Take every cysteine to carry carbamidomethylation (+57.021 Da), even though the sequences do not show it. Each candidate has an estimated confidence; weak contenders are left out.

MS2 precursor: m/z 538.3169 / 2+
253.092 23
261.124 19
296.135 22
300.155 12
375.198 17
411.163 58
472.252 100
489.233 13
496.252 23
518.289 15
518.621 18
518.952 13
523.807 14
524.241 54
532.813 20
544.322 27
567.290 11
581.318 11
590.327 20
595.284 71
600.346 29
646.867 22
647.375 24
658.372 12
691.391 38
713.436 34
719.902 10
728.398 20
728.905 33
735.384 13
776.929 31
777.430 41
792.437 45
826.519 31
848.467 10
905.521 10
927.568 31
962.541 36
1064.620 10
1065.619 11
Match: IGLTFAQGLR
Posterior probability: 90%
Other candidates: none close
Theoretical neutral mass: 1074.6186 Da
Mass error: +0.6 ppm
Intensity explained: 15%
Backbone bonds with an ion: 5 of 9
Order not shown by the fragments: A6-R10
Labelled peaks: 792.44: y7; 691.39: y6; 962.54: y9; 544.32: y5; 905.52: y8
Looks chimeric with: SHADLAPYIDHTLLKPEAR [z=4] - 296.14: b3; 375.20: y3; 411.16: b4; 472.25: y4; 595.28: b6; 600.35: y5; 713.44: y6; 826.52: y7; 927.57: y8; 1064.62: y9

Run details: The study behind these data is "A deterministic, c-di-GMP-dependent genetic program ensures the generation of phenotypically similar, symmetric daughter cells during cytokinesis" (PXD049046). The sample was taken from Myxococcus xanthus. Sample details: material: cells; treatment: biotin 100 µM and cephalexin 35 µg/ml; time: 4 h; medium: 1% CTT liquid medium; extract: streptavidin enrichment of biotinylated proteins, on-bead tryptic digest. The digestion used trypsin. MS2 spectra: HCD, acquired on Orbitrap Exploris 480.